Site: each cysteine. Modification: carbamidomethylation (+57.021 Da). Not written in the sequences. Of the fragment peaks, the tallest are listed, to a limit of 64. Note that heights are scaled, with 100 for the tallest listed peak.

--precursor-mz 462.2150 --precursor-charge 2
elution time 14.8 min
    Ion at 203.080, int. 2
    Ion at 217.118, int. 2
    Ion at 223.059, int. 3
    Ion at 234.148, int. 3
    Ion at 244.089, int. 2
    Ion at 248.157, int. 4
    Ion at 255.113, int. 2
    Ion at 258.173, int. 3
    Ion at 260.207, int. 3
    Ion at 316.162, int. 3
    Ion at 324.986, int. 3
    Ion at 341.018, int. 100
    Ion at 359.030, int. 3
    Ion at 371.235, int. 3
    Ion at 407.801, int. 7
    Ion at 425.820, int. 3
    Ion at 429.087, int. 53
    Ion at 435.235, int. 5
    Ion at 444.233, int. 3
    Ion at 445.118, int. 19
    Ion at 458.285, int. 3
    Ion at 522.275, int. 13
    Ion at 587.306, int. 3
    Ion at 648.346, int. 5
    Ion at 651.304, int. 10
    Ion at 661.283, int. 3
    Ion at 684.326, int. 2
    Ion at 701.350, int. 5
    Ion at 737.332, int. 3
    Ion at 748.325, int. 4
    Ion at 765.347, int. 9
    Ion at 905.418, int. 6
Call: GTNESLM(+15.99)R 90%
Precursor mass error: -2.6 ppm; Explained intensity: 15%; Bonds covered: 4 of 7; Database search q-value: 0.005; Precursor neutral mass: 922.415 Da; Order not shown by the fragments: G1-T2, L6-R8
Interpreted peaks:
| m/z | ion |
|---|---|
| 255.113 | b3-H2O |
| 435.235 | y3 |
| 522.275 | y4 |
| 651.304 | y5 |
| 748.325 | y6-NH3 |
| 765.347 | y6 |

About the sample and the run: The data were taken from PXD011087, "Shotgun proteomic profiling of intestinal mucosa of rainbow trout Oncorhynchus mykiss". Species of origin: Oncorhynchus mykiss. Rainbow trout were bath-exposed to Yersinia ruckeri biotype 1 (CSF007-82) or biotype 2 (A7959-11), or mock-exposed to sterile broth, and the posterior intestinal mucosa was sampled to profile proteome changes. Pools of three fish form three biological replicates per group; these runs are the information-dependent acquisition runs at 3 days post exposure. Conditions of this sample: material: posterior intestinal mucosa; treatment: mock exposure (sterile tryptic soya broth); time: 3 days post exposure; extract: FASP tryptic digest. Protease for the digest: trypsin. The experiment used TripleTOF 5600 as its mass spectrometer.